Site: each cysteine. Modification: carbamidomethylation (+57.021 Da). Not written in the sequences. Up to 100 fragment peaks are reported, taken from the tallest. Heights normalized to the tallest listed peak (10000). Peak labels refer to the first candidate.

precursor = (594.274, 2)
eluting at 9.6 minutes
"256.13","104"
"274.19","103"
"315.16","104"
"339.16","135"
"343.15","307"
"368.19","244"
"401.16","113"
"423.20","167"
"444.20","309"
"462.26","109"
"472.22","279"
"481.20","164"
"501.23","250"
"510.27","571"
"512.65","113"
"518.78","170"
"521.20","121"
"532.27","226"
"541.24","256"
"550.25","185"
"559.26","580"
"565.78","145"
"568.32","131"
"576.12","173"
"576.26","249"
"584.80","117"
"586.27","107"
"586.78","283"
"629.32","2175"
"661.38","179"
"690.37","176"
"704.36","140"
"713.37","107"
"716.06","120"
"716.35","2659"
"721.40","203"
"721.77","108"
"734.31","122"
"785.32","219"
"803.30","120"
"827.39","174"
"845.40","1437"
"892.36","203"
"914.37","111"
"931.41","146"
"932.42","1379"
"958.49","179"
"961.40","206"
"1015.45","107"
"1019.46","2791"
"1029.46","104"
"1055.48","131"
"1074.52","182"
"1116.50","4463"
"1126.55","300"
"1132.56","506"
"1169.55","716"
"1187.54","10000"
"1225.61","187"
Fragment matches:
- b3, 256.13
- y2, 274.19
- y5²⁺, 315.16
- b4, 343.15
- internal PSSE, 401.16
- y7²⁺, 423.20
- y9-H2O²⁺, 501.23
- y4, 532.27
- y10-NH3²⁺, 550.25
- y5, 629.32
- y6, 716.35
- b8, 785.32
- y7-H2O, 827.39
- y7, 845.40
- b9, 914.37
- y8, 932.42
- y9, 1019.46
- y10, 1116.50
- prec, 1187.54
Sequence: APSSESPEEVR, probability 0.99
Theoretical neutral mass: 1186.5466 Da
Explained intensity: 76%
Source protein: Extragenic suppressor of kinetochore protein 1 (PDIGIT_LOCUS3482, A0A9W4XJ64)
Protein's organism: Periconia digitata
Measured neutral mass: 1186.533 Da
Order not fixed by the main ion series: V10-R11

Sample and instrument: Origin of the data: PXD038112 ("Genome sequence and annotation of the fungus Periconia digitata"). This sample is of Periconia digitata origin. Sample details: strain: Y3 (CNCM I-4278); material: mycelium. Digestion: trypsin. The peptides were measured on timsTOF Pro.